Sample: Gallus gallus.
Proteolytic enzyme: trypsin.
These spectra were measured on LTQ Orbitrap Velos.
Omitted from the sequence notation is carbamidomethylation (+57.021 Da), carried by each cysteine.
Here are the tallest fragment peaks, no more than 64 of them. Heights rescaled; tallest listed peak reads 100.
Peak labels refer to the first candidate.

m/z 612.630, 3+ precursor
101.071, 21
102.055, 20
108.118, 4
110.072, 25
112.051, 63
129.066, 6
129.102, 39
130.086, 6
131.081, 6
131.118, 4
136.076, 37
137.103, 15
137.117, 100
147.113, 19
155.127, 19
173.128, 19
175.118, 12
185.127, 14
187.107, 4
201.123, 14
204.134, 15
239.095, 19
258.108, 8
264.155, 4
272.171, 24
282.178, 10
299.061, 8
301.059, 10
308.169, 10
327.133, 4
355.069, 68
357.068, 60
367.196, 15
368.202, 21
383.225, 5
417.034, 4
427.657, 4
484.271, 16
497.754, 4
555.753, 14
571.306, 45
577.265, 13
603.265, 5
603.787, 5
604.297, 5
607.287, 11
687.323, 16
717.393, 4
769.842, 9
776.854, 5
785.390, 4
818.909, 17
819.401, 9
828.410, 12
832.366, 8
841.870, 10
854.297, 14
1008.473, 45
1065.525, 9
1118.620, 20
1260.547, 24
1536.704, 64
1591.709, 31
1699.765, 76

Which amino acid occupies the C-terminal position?
That is lysine (K).

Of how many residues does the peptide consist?
15 residues.

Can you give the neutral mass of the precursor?
The calculation (m/z − 1.00728) × 3 returns 1834.868 Da.

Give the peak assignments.
155.127 -> y1, 1008.473 -> y9, 1260.547 -> y11, 687.323 -> y12(2+), 1536.704 -> y13, 1699.765 -> y14, 828.410 -> b6, 776.854 -> b13(2+), 137.117 -> y1-18, 841.870 -> y14-17(2+), 832.366 -> b14-18(2+), 258.108 -> EGA internal, 102.055 -> imm. E, 110.072 -> imm. H, 136.076 -> imm. Y

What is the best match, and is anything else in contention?
K[+8.0142]YYLHDDR[+10.0083]EGEGAEK[+8.0142] (99%)